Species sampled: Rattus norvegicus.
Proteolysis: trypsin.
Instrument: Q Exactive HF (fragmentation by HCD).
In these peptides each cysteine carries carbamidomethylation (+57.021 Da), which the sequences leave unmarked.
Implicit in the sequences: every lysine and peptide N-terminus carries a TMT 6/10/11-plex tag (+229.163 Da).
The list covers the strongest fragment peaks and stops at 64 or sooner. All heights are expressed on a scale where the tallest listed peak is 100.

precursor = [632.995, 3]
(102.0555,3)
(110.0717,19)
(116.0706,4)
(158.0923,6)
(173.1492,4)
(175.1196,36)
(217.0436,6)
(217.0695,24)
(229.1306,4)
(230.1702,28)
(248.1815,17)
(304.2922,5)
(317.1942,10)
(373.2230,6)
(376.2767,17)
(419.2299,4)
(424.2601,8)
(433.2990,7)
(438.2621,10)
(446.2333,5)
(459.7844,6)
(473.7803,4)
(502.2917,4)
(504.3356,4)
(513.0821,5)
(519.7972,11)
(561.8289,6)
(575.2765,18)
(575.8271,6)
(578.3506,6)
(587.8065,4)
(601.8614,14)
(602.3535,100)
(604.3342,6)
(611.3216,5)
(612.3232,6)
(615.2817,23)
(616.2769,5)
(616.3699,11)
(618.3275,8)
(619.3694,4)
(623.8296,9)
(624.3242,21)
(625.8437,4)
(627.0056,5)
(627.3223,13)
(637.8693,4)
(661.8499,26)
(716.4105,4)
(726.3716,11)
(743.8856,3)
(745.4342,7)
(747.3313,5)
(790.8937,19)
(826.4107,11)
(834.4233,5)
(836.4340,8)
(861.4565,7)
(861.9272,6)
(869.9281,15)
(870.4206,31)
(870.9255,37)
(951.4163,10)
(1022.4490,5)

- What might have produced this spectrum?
  * KCQAGFGDEEAAR 99%

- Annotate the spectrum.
  y1 175.1196
y3 317.1942
y4 446.2333
y5 575.2765
y7 747.3313
y9 951.4163
y10 1022.4490
b3++ 438.2621
b4++ 473.7803
b5++ 502.2917
b6++ 575.8271
b7++ 604.3342
b8++ 661.8499
b9++ 726.3716
b10++ 790.8937
b11++ 826.4107
b12++ 861.9272
y1-NH3 158.0923
y2-NH3 229.1306
precursor-NH3+++ 627.3223
Imm-E 102.0555
whole tag 230.1702

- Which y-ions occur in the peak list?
  y1, y3, y4, y5, y7, y9 and y10.

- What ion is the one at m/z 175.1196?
  m/z 175.1196 is identified as y1, representing the last residue (R), charge 1+.

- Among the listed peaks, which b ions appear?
  b3, b4, b5, b6, b7, b8, b9, b10, b11 and b12.

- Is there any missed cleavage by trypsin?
  Cleavage did not occur after K1; the total is 1.